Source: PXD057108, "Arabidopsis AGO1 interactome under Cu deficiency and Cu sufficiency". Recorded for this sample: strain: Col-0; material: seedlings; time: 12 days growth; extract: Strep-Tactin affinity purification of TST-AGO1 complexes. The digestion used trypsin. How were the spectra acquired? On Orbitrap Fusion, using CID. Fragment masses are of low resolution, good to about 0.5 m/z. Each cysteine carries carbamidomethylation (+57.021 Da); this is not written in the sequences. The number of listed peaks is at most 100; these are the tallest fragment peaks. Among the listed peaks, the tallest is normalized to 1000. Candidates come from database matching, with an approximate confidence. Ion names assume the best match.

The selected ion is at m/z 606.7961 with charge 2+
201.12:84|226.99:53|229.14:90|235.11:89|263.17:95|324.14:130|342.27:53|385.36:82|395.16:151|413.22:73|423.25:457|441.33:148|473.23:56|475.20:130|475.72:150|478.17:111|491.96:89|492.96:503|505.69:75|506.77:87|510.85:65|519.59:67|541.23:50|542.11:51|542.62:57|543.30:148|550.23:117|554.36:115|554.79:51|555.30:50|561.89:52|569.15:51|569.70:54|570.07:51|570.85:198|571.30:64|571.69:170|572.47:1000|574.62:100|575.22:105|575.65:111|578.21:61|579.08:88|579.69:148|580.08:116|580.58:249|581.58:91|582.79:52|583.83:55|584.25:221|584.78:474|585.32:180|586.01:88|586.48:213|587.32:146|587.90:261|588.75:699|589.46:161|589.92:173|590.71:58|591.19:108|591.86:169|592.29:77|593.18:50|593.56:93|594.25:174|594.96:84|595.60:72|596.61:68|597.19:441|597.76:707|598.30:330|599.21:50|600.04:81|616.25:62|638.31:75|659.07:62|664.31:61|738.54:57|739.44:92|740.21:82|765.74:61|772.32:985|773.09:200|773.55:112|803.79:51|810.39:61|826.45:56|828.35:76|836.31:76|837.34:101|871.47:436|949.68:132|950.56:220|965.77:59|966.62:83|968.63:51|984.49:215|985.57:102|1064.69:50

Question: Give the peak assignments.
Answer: y4 478.17, y6 772.32, y7 871.47, y8 984.49, y8^2+ 492.96, b2 229.14, b3 342.27, b4 441.33, b3-18 324.14, b4-18 423.25, a2 201.12, a4 413.22, parent-18^2+ 597.76, y8 isotope 985.57

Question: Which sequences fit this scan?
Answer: EVIVYMDESK [secure]

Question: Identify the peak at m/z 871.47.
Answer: You are looking at y7 at m/z 871.47, which corresponds to the last 7 residues (VYMDESK), charge 1+.

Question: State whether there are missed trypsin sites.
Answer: No site was missed.